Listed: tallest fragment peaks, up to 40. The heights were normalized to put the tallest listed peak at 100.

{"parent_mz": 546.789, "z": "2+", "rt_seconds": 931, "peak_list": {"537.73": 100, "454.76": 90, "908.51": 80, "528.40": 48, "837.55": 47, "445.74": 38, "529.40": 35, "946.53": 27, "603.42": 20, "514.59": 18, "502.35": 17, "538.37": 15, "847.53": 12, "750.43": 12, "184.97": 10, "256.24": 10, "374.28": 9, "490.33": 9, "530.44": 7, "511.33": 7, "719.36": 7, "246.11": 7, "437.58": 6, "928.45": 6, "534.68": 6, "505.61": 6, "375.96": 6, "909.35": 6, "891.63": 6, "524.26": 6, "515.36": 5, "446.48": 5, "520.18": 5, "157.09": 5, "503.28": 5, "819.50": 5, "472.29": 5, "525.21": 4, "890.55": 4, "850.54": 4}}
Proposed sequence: AIASM(+15.99)TQQVK
ID confidence: almost certain
Next best: nothing close
Modified residues: oxidation on M5
Molecular formula: C45H81N13O16S
Calculated mass: 1091.5645 Da
Matched intensity: 73%
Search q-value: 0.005
Ions assigned:
a2: 157.09
y2: 246.11
b3: 256.24
y3: 374.28
y6^2+: 375.96
y8-H2O^2+: 445.74
y8^2+: 454.76
b5-H2O: 472.29
b5: 490.33
y4: 502.35
y4 M+1: 503.28
y9^2+: 511.33
precursor-H2O^2+: 537.73
y5: 603.42
b7: 719.36
y6: 750.43
y7: 837.55
b8: 847.53
y8-H2O: 890.55
y8: 908.51
y8 M+1: 909.35
b9-H2O: 928.45
b9: 946.53

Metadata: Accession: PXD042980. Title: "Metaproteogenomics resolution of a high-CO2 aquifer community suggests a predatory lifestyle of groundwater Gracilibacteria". Sample conditions: organism: groundwater microbial community; material: filtered groundwater biomass; setting: high-CO2 cold-water geyser groundwater; extract: SDS protein extract, in-gel tryptic digest. Digestion: trypsin. Tandem mass spectra were obtained on LTQ Orbitrap Elite by means of CID fragmentation. Fragment masses are of low resolution, good to about 0.5 m/z.